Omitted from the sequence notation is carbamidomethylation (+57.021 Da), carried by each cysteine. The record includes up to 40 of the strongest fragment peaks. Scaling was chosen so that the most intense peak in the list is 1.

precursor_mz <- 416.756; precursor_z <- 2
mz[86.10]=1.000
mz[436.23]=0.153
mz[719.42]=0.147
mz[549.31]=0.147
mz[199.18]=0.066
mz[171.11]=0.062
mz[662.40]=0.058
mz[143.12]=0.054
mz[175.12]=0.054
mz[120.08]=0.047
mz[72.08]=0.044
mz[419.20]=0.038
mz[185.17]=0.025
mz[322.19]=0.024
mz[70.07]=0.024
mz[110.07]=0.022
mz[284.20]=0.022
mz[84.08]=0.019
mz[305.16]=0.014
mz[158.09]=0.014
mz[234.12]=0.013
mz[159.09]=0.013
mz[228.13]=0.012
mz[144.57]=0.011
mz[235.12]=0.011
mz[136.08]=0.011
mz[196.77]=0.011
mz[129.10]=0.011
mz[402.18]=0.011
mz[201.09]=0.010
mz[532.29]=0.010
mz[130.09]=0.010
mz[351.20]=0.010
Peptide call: LGLINFR - 99%
Modifications: none | Explained intensity: 85% | Bond coverage: 6 of 6 | From protein: Derlin (derl1, A0A8C4DK46) | Taxon: Dicentrarchus labrax | Order not shown by the fragments: none
Identified fragments: 175.12 y(1), 322.19 y(2), 436.23 y(3), 549.31 y(4), 662.40 y(5), 719.42 y(6), 171.11 b(2), 284.20 b(3), 158.09 y(1)-NH3, 305.16 y(2)-NH3, 419.20 y(3)-NH3, 532.29 y(4)-NH3, 143.12 a(2), 228.13 internal IN, 86.10 imm(L/I), 120.08 imm(F)

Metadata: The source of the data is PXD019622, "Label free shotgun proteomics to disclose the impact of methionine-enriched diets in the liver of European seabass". Source organism: Dicentrarchus labrax. Recorded for this sample: material: liver; time: 85 days of feeding. The sample was digested using trypsin. MS used: Q Exactive.